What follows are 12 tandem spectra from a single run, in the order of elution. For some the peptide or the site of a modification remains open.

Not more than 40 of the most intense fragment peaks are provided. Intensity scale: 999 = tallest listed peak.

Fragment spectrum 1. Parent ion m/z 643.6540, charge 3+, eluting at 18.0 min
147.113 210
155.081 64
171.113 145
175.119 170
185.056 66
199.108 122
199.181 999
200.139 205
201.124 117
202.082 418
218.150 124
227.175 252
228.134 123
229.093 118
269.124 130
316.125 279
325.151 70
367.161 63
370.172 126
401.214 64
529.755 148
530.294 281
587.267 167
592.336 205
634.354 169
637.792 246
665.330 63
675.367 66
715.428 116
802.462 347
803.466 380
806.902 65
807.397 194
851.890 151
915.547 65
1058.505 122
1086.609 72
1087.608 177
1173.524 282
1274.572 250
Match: ILSNNITN[Deamidated]GGHYNPNTAK 90%
Interpreted peaks:
147.113: y1
199.181: a2
200.139: y2-H2O
201.124: y2-NH3
202.082: int SN
218.150: y2
227.175: b2
228.134: int NI
229.093: int NN
316.125: int SNN
529.755: y10++
530.294: y5
587.267: y11++
637.792: y12++
807.397: y7
851.890: y16++
1058.505: y10
1173.524: y11
1274.572: y12

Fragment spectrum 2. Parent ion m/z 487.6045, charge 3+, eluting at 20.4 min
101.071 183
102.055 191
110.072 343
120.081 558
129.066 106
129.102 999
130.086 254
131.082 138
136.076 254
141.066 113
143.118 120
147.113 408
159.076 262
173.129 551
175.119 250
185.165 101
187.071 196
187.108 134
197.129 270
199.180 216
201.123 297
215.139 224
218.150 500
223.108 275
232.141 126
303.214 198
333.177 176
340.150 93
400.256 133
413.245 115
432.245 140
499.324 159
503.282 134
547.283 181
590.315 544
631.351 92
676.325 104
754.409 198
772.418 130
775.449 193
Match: KGTLVN[Deamidated]GTVSAVDAK 95%
Interpreted peaks:
129.102: y1-H2O
130.086: y1-NH3
147.113: y1
201.123: y2-NH3
218.150: y2
333.177: y3
400.256: b4
432.245: y4
499.324: b5
503.282: y5
590.315: y6
754.409: b8-H2O
772.418: b8

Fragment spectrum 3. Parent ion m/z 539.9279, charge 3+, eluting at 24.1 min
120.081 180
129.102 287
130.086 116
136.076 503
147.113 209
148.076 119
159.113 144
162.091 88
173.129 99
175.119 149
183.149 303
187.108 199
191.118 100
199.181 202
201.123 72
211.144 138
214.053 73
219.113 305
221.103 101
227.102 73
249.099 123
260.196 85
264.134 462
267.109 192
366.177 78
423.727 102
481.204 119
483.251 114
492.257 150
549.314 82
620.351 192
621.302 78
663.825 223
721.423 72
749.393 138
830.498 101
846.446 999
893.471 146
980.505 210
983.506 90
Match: [Carbamidomethyl]-AYDVEHPEAGVAFR 70% / anything else 30%
Interpreted peaks:
120.081: F immonium
136.076: Y immonium
175.119: y1
191.118: int AF-CO
219.113: int AF
227.102: int PE
249.099: int EH-H2O
264.134: a2
267.109: int EH
366.177: int VEH
423.727: y8++
481.204: int DVEH
483.251: y9-H2O++
492.257: y9++
549.314: y5
620.351: y6
663.825: y12++
749.393: y7
846.446: y8
983.506: y9

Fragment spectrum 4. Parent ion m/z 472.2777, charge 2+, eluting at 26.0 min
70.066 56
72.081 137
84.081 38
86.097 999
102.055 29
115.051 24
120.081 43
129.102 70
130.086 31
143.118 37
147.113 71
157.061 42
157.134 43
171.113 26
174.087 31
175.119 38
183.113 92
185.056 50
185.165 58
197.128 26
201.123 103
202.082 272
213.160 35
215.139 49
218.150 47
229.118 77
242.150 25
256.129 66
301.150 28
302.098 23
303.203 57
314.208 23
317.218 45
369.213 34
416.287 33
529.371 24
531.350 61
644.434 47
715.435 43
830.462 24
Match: LN[Deamidated]GEIIGVK 90%
Interpreted peaks:
72.081: V immonium
84.081: K-NH3 immonium
86.097: L/I immonium
102.055: E immonium
129.102: y1-H2O
130.086: y1-NH3
143.118: int IG-CO
147.113: y1
171.113: int IG
201.123: a2
229.118: b2
302.098: int N[Deamidated]GE
303.203: y3
416.287: y4
529.371: y5
715.435: y7
830.462: y8

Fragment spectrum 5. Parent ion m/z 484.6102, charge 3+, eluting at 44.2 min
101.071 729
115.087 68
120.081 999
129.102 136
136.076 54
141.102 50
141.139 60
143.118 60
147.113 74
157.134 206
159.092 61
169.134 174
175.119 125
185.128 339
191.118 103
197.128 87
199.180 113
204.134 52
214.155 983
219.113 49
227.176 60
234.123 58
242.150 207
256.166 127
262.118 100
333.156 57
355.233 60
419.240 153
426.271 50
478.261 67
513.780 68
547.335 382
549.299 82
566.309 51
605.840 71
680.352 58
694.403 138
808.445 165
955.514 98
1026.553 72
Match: [Carbamidomethyl]-ALLAAFNFPFRK 65% / anything else 35%
Interpreted peaks:
101.071: a1
120.081: F immonium
129.102: y1-H2O
147.113: y1
157.134: int LA-CO
185.128: int LA
191.118: int AF-CO
199.180: int LL-CO
214.155: a2
219.113: int AF
227.176: int LL
234.123: int FN-CO
242.150: b2
256.166: int LAA
262.118: int FN
333.156: int AFN
355.233: b3
426.271: b4
478.261: y7++
513.780: y8++
547.335: y4
549.299: y9++
605.840: y10++
694.403: y5
808.445: y6
955.514: y7
1026.553: y8

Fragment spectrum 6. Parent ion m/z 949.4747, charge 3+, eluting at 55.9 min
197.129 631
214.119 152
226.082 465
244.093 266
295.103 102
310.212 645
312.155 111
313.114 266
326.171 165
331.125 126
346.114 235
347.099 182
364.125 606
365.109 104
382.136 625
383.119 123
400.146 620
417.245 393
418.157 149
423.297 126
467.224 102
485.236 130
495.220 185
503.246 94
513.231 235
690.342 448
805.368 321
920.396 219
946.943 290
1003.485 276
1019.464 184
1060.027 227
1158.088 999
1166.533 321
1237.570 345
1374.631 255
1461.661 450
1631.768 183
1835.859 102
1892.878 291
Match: ENSSIPVIIGGFGISHAFVDDSADLER with an M+1 precursor 99%
Interpreted peaks:
197.129: int PV
226.082: b2-H2O
244.093: b2
310.212: int IPV
313.114: b3-H2O
331.125: b3
400.146: b4-H2O
417.245: y3
418.157: b4
423.297: int IPVI
513.231: b5-H2O
690.342: y6
805.368: y7
920.396: y8
946.943: y18++
1003.485: y19++
1019.464: y9
1060.027: y20++
1158.088: y22++
1166.533: y10
1237.570: y11
1374.631: y12
1461.661: y13
1631.768: y15
1835.859: y17
1892.878: y18

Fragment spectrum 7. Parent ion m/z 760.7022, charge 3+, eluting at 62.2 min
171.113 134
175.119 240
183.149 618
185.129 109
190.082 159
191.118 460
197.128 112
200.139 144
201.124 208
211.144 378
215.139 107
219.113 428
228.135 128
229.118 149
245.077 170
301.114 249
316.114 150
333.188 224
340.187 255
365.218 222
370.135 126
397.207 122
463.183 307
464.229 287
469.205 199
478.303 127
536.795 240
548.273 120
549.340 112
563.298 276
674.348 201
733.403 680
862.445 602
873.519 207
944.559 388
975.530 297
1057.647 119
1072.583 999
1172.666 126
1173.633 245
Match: N[Deamidated]GQSVDTSM[Oxidation]GLTPLEGLVMGTR 85% / NGQ[Deamidated]SVDTSM[Oxidation]GLTPLEGLVMGTR 5%
The site of the modification is ambiguous.
Interpreted peaks under the best match:
171.113: int GL
175.119: y1
183.149: int PL-CO
197.128: int LT-H2O
211.144: int PL
215.139: int LT
301.114: b3
333.188: y3
340.187: int PLE
370.135: b4-H2O
397.207: int PLEG
464.229: y4
469.205: b5-H2O
536.795: y10++
563.298: y5
733.403: y7
862.445: y8
975.530: y9
1072.583: y10
1173.633: y11

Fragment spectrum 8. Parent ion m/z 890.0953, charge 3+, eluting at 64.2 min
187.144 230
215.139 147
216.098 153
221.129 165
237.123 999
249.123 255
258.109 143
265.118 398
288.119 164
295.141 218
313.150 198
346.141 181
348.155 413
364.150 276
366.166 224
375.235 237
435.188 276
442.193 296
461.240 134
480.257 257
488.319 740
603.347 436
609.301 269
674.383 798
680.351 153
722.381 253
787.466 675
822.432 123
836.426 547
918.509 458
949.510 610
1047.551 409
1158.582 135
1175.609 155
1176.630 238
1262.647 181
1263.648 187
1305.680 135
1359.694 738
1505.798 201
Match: FTDAVTGGYFFTPSQEMLADLTVR with an M+2 precursor 90%
Interpreted peaks:
187.144: int LT-CO
215.139: int LT
216.098: int SQ
221.129: a2
249.123: b2
258.109: int QE
288.119: int TDA
295.141: int PSQ-H2O
313.150: int PSQ
346.141: b3-H2O
364.150: b3
375.235: y3
435.188: b4
442.193: int PSQE
488.319: y4
603.347: y5
674.383: y6
680.351: y12++
787.466: y7
918.509: y8
1047.551: y9
1158.582: y10-NH3
1175.609: y10
1262.647: y11
1263.648: y11 13C
1359.694: y12

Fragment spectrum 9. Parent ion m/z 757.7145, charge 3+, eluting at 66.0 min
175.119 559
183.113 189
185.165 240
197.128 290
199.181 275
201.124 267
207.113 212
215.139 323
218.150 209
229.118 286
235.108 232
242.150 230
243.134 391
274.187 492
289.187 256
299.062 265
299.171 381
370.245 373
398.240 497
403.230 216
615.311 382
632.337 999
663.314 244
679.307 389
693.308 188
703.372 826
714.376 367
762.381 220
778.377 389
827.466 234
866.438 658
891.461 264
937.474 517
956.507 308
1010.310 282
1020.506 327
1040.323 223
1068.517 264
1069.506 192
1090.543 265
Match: GALGVITDFTDIMAYAGNTAAAK 99%
Interpreted peaks:
197.128: int IT-H2O
201.124: y2-NH3
207.113: int AY-CO
215.139: int IT
218.150: y2
229.118: int DI
235.108: int AY
242.150: b3
289.187: y3
299.171: b4
370.245: a5
398.240: b5
615.311: y7-NH3
632.337: y7
703.372: y8
866.438: y9
937.474: y10
1068.517: y11
1090.543: b11

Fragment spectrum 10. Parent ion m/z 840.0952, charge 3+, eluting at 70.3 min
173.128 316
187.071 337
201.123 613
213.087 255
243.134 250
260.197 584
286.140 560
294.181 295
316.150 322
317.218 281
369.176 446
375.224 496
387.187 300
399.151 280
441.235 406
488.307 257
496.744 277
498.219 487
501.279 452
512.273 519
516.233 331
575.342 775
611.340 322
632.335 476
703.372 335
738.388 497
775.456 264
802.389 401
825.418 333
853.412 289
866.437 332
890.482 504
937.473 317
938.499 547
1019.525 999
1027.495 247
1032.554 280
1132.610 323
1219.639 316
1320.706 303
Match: ADVTEPTIEAVATSIEDTVSIDIK with an M+1 precursor 90%
Interpreted peaks:
173.128: int VT-CO
187.071: b2
201.123: int VT
243.134: int IE
260.197: y2
286.140: b3
316.150: int DVT
369.176: b4-H2O
375.224: y3
387.187: b4
441.235: int EPTI
488.307: y4
498.219: b5-H2O
512.273: int PTIEA
516.233: b5
575.342: y5
611.340: int PTIEAV
775.456: y7
890.482: y8
1019.525: y9
1027.495: b10
1132.610: y10
1219.639: y11

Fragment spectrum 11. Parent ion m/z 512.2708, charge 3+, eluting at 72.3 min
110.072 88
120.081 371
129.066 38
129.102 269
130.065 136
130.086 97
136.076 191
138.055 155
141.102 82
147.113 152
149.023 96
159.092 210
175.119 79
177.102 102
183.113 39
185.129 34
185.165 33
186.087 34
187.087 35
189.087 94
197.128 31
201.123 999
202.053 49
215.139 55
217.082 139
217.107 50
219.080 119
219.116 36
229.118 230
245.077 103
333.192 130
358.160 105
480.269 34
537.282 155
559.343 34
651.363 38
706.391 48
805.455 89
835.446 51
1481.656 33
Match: DILDELGQIGFWK with an M+1 precursor 99%
Interpreted peaks:
120.081: F immonium
129.102: y1-H2O
130.086: y1-NH3
147.113: y1
159.092: W immonium
186.087: int GQ
201.123: a2
217.082: int DE-CO
229.118: b2
245.077: int DE
333.192: y2
358.160: int LDE
537.282: y4
835.446: y7

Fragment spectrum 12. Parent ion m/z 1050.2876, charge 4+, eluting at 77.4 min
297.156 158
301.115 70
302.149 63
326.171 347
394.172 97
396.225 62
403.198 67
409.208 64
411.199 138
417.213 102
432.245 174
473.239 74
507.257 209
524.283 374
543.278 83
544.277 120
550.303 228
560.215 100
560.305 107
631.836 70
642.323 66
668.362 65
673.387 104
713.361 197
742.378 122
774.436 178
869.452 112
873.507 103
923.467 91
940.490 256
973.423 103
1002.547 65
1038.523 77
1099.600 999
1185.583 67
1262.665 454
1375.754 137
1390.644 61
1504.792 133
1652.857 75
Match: INPAGAPTFAPVEFAEGQDLVFTATFEIYPEVTLQGLDK with an M+2 precursor 90%
Interpreted peaks:
297.156: int PAGA
301.115: int GQD
326.171: int PVE
396.225: b4
417.213: int APTF
432.245: y4
473.239: int PVEF
507.257: b6-NH3
524.283: b6
543.278: y5-NH3
544.277: int PVEFA
550.303: y10++
560.305: y5
631.836: y11++
668.362: int PEVTLQ
673.387: y6
774.436: y7
869.452: b9
873.507: y8
923.467: b10-NH3
940.490: b10
1002.547: y9
1099.600: y10
1262.665: y11
1375.754: y12
1504.792: y13

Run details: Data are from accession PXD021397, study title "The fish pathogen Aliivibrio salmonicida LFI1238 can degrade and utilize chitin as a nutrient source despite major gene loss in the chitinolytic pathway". The biological source of the sample is Aliivibrio salmonicida LFI1238. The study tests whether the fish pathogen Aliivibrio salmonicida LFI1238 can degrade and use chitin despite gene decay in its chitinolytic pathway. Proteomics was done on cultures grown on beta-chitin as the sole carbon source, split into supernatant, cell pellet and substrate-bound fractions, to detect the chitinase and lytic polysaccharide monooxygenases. Sample details: strain: LFI1238; medium: minimal medium with 1% beta-chitin as sole carbon source; time: mid-exponential phase. Protease for the digest: trypsin. The instrument in this experiment was Q Exactive; ions were fragmented by HCD.